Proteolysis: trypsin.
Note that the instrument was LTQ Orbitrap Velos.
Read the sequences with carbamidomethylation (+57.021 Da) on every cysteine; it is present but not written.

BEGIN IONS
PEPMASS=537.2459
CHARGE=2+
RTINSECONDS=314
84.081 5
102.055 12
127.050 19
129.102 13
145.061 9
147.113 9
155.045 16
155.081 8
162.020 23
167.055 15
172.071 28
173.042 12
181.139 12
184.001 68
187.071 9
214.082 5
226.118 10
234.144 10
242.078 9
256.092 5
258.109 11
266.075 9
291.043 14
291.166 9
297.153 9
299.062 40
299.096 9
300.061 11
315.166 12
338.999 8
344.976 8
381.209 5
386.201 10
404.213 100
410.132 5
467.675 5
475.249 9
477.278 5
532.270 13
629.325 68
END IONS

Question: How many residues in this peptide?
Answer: Peptide length = 12 residues.

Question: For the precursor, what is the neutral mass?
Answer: The value is 1072.477 Da, the product of (m/z − 1.00728) and 2.

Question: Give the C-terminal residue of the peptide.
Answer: Lysine, written K.

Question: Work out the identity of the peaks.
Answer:
mz,ion
147.113,y1
234.144,y2
291.166,y3
404.213,y4
475.249,y5
532.270,y6
629.325,y7
315.166,y7++
172.071,b2
129.102,y1-H2O
386.201,y4-H2O
155.045,b2-NH3
242.078,b3-NH3
299.096,b4-NH3
127.050,internal SG-H2O
145.061,internal SG
155.081,internal PG
187.071,internal GE
226.118,internal PGA
258.109,internal P(+15.99)GS
84.081,K-NH3 immonium
102.055,E immonium

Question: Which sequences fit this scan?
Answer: GNSGEPGAP(+15.99)GSK, probability 90%

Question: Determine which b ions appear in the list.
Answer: b2.

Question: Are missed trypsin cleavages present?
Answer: None present.

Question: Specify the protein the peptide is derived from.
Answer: Collagen alpha-1(I) chain (COL1A1, P02452), residues 431 to 442.